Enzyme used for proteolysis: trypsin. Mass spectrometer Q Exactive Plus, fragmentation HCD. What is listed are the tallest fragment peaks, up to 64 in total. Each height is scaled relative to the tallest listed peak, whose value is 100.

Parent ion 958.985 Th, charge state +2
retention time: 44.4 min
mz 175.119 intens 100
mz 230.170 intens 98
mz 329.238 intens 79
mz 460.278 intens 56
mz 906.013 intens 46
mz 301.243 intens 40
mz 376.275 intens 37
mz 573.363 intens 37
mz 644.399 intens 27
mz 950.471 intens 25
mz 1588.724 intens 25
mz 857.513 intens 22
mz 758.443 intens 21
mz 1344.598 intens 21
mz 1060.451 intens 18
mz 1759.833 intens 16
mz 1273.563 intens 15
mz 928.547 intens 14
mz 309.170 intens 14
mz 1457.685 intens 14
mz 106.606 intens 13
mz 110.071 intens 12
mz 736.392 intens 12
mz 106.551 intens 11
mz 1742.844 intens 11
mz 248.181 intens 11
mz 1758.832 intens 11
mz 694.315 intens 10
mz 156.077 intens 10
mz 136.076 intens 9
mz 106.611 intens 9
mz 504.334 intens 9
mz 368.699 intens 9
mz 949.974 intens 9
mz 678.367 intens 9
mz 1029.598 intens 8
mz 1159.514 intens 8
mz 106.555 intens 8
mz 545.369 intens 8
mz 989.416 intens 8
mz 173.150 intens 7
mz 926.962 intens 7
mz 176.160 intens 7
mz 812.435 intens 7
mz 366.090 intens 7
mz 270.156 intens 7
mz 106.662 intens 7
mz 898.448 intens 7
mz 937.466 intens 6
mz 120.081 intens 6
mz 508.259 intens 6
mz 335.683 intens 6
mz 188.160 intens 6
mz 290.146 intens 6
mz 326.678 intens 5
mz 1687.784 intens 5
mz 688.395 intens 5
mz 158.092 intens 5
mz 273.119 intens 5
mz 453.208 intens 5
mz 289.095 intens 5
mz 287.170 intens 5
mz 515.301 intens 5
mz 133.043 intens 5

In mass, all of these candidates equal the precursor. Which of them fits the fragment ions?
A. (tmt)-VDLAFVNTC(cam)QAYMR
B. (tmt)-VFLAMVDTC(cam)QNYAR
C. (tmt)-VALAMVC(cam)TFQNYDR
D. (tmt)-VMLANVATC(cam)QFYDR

(D)
Number of matched b and y ions: 4 for A, 4 for B, 6 for C and 19 for D.

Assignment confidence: secure, 99%
Peaks accounted for: 175.12 y1, 230.17 intact tag, 329.24 b1, 460.28 b2, 301.24 a1, 573.36 b3, 644.40 b4, 950.47 parent-NH3++, 1588.72 y13, 857.51 b6, 758.44 b5, 1344.60 y11, 1060.45 y8, 1273.56 y10, 928.55 b7, 1457.69 y12, 1742.84 b13, 136.08 imm. Y, 949.97 parent-H2O++, 1029.60 b8, 1159.51 y9, 545.37 a3, 989.42 y7, 120.08 imm. F, 290.15 y2, 158.09 y1-NH3, 273.12 y2-NH3, 453.21 y3, 289.10 C(cam)Q internal, 133.04 imm. C(cam)